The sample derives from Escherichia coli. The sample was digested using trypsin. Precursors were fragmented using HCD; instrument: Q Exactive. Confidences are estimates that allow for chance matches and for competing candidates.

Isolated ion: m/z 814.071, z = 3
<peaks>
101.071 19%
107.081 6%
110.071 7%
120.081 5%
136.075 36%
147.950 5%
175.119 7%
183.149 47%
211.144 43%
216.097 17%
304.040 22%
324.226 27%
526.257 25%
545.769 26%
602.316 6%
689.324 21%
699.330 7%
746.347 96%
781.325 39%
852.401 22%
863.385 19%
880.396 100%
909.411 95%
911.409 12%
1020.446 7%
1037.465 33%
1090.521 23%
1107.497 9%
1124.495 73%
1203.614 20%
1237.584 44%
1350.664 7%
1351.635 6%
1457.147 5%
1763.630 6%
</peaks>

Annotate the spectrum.
175.119: y1 +R
526.257: y4 +STY
689.324: y5 +Y
746.347: y6 +G
909.411: y7 +Y
1037.465: y8 +Q
1124.495: y9 +S
1237.584: y10 +L
1350.664: y11 +L
781.325: b6
880.396: b7 +V
1090.521: b9 +PL
545.769: b9++
1203.614: b10 +L
602.316: b10++
1020.446: y8-NH3
852.401: a7
183.149: int(PL-CO)
211.144: int(PL)
216.097: int(SQ)
324.226: int(PLL)
101.071: imm Q
110.071: imm H
136.075: imm Y

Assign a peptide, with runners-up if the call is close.
VN(deam)EHYHVPLLLSQYGYSTYR (high)